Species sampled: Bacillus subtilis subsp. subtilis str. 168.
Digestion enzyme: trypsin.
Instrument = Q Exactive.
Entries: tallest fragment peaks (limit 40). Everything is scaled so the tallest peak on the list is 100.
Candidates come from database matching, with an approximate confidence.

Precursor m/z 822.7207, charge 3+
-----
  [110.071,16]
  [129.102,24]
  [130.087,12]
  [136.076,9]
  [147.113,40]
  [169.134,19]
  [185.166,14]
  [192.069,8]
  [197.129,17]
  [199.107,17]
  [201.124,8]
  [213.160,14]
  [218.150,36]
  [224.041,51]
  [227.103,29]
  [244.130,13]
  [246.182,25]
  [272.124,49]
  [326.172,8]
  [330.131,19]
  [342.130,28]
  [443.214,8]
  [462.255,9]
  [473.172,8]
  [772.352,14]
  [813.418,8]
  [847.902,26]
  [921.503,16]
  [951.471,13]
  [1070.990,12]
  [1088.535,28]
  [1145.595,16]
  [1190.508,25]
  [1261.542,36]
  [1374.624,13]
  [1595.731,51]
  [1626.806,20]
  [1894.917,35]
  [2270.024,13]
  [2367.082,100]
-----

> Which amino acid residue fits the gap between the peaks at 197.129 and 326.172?
They sit 129.043 apart, and that matches glutamate (E) (residue mass 129.043).

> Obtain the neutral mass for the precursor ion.
(m/z − 1.00728) × 3 = 2465.140 Da.

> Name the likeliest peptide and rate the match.
#1 VPEDMSIVGYDDSHFAQISEVK (99%)

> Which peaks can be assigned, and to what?
110.071 is immonium H, 129.102 is y1-18, 130.087 is y1-17, 136.076 is immonium Y, 147.113 is y1, 169.134 is a2, 185.166 is int IV-28, 197.129 is b2, 199.107 is int PE-28, 201.124 is int SI, 213.160 is int IV, 227.103 is int PE, 246.182 is y2, 326.172 is b3, 342.130 is int PED, 462.255 is y4, 473.172 is int PEDM, 772.352 is b7, 847.902 is y15^2, 921.503 is y8, 1070.990 is y19^2, 1145.595 is y10, 1595.731 is y14, 1894.917 is y17, 2270.024 is y20, 2367.082 is y21

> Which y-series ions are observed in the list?
y1, y2, y4, y8, y10, y14, y15, y17, y19, y20 and y21.

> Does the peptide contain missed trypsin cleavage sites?
No, none.

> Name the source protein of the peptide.
Arabinose metabolism transcriptional repressor (araR, P96711), residues 291 to 312.

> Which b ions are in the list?
b2, b3 and b7.